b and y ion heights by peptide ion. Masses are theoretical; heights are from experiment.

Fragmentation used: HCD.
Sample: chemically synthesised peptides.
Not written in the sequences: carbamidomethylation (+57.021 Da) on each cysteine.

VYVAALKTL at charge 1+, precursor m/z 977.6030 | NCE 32
233.150,8 "y2"; 263.139,72 "b2"; 361.245,49 "y3"; 362.207,53 "b3"; 433.245,55 "b4"; 474.329,22 "y4";
504.282,100 "b5"; 545.366,10 "y5"; 616.403,13 "y6"; 617.366,36 "b6"; 715.471,9 "y7"; 745.461,4 "b7";
846.508,42 "b8"

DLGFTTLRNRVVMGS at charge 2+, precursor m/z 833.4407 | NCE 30
229.118,9 "b2"; 286.140,14 "b3"; 294.112,10 "y3"; 393.180,2 "y4"; 433.208,2 "b4"; 566.816,3 "y10++";
587.820,5 "b10++"; 617.340,4 "y11++"; 637.354,3 "b11++"; 648.350,4 "y6"; 686.888,4 "b12++"; 719.385,6 "y13++";
752.409,3 "b13++"; 762.393,7 "y7"; 775.927,100 "y14++"; 904.489,2 "b8"

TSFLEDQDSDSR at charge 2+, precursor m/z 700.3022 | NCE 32
175.119,32 "y1"; 189.087,35 "b2"; 262.151,83 "y2"; 336.155,42 "b3"; 377.178,7 "y3"; 449.239,6 "b4";
464.210,35 "y4"; 532.728,4 "y9++"; 579.237,24 "y5"; 606.262,3 "y10++"; 707.295,46 "y6"; 822.322,72 "y7";
951.365,100 "y8"; 1064.449,53 "y9"; 1211.517,19 "y10"